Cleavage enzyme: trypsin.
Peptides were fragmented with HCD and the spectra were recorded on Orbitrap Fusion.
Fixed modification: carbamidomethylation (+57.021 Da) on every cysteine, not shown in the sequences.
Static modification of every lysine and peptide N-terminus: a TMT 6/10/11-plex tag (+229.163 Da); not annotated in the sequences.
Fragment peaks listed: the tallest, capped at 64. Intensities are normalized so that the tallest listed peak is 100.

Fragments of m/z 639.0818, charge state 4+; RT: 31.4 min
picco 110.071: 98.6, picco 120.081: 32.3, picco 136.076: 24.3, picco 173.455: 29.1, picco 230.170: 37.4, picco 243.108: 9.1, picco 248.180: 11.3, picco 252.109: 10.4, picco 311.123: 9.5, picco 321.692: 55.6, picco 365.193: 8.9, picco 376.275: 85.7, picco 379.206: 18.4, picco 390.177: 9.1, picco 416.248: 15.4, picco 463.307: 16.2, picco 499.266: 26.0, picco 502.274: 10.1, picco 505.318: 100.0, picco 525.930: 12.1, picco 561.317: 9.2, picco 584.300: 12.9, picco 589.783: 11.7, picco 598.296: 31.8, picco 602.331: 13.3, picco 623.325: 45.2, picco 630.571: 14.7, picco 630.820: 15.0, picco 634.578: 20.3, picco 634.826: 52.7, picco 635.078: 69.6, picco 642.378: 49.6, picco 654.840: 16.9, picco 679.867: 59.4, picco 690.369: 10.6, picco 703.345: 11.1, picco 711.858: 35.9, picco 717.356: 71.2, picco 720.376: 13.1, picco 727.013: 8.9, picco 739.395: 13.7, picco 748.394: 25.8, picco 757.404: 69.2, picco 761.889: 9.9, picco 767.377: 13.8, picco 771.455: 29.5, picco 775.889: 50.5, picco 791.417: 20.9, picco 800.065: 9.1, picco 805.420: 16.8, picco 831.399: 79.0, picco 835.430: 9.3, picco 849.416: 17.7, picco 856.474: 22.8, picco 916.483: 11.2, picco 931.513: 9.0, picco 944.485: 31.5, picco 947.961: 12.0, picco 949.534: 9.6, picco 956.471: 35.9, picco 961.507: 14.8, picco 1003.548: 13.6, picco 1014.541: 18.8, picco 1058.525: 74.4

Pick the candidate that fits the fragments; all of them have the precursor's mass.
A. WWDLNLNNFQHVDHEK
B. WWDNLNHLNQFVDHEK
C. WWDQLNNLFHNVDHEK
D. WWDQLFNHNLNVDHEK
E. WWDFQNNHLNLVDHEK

B
Per candidate, the matched b and y ions number 15 for A, 26 for B, 12 for C, 12 for D and 12 for E.

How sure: 0.99
Fragment assignments: 376.275 (y_1), 505.318 (y_2), 642.378 (y_3), 321.692 (y_3 2+), 757.404 (y_4), 379.206 (y_4 2+), 856.474 (y_5), 1003.548 (y_6), 502.274 (y_6 2+), 623.325 (y_8 2+), 679.867 (y_9 2+), 748.394 (y_10 2+), 499.266 (y_10 3+), 805.420 (y_11 2+), 416.248 (b_1), 602.331 (b_2), 717.356 (b_3), 831.399 (b_4), 944.485 (b_5), 1058.525 (b_6), 598.296 (b_7 2+), 654.840 (b_8 2+), 711.858 (b_9 2+), 775.889 (b_10 2+), 849.416 (b_11 2+), 956.471 (b_13 2+), 739.395 (y_4-H2O), 589.783 (b_7-NH3 2+), 703.345 (b_9-NH3 2+), 767.377 (b_10-NH3 2+), 947.961 (b_13-NH3 2+), 916.483 (a_5), 634.578 (precursor-H2O 4+), 634.826 (precursor-NH3 4+), 243.108 (int(NQ)), 252.109 (int(NH)), 365.193 (int(LNH)), 390.177 (int(NQF)), 110.071 (immonium H), 120.081 (immonium F), 230.170 (intact tag), 635.078 (precursor-NH3 4+ isotope)